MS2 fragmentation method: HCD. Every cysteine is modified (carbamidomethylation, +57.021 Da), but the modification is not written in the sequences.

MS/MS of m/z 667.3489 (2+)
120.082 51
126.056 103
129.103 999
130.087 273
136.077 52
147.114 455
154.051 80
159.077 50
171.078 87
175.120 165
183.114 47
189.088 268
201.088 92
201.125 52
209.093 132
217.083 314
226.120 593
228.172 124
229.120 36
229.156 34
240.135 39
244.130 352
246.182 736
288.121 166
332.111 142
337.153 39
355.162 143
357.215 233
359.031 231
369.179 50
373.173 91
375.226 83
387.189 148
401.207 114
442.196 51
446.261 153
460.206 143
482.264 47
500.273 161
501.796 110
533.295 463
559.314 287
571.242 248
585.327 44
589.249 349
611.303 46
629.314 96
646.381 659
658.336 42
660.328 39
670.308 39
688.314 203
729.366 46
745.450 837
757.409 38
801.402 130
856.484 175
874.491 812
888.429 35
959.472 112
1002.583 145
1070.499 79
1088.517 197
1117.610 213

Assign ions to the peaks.
147.114 → y1 +K
246.182 → y2 +V
375.226 → y3 +E
446.261 → y4 +A
533.295 → y5 +S
646.381 → y6 +L
745.450 → y7 +V
874.491 → y8 +E
1002.583 → y9 +K
501.796 → y9(2+)
1117.610 → y10 +D
559.314 → y10(2+)
217.083 → b2 +SE
332.111 → b3 +D
460.206 → b4 +K
589.249 → b5 +E
688.314 → b6 +V
801.402 → b7 +L
401.207 → b7(2+)
888.429 → b8 +S
959.472 → b9 +A
1088.517 → b10 +E
129.103 → y1-18
130.087 → y1-17
228.172 → y2-18
229.156 → y2-17
357.215 → y3-18
856.484 → y8-18
442.196 → b4-18
571.242 → b5-18
670.308 → b6-18
1070.499 → b10-18
189.088 → a2
658.336 → parent-18(2+)
159.077 → internal-SA
183.114 → internal-LS-18
201.088 → internal-AE
201.125 → internal-LS
229.120 → internal-EV
244.130 → internal-DK
288.121 → internal-SAE
355.162 → internal-EDK-18
373.173 → internal-EDK
387.189 → internal-SAEV

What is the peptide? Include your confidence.
SEDKEVLSAEVK
Confidence: 99%